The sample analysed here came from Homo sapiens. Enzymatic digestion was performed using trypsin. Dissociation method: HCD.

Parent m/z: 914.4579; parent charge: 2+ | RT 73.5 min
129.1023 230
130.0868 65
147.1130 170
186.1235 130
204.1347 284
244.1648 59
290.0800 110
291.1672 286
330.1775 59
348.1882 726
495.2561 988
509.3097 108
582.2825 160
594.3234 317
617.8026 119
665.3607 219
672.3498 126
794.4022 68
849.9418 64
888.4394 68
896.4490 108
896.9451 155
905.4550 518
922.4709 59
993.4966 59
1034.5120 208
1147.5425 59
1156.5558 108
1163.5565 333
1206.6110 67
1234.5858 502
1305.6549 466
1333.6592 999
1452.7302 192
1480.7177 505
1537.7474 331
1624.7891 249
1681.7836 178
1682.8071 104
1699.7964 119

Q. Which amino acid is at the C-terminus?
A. K, that is, lysine.

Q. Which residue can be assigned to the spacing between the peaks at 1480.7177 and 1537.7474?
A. The gap equals 57.0297 and corresponds to glycine (G), which has a residue mass of 57.0215.

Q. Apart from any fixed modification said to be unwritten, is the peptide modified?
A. Yes, record carbamidomethylation on C2.

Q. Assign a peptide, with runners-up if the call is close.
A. EC[Carbamidomethyl]LIRYAQEAVFGSGK
Confidence in the match: 99%
Also possible: none found

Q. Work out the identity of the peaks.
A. 1333.6592 b(11) | 495.2561 y(5) | 348.1882 y(4) | 905.4550 prec-H2O²⁺ | 1480.7177 b(12) | 1234.5858 b(10) | 1305.6549 a(11) | 1163.5565 b(9) | 1537.7474 b(13) | 594.3234 y(6) | 291.1672 y(3) | 204.1347 y(2) | 1624.7891 b(14) | 129.1023 y(1)-H2O | 665.3607 y(7) | 1034.5120 b(8) | 1452.7302 a(12) | 1681.7836 b(15) | 147.1130 y(1) | 582.2825 b(9)²⁺ | 186.1235 y(2)-H2O | 672.3498 b(5) | 617.8026 b(10)²⁺ | 290.0800 b(2) | 1156.5558 y(11) | 794.4022 y(8) | 888.4394 b(7)-H2O | 130.0868 y(1)-NH3 | 849.9418 y(15)²⁺ | 993.4966 y(10) | 330.1775 y(4)-H2O | 922.4709 y(9)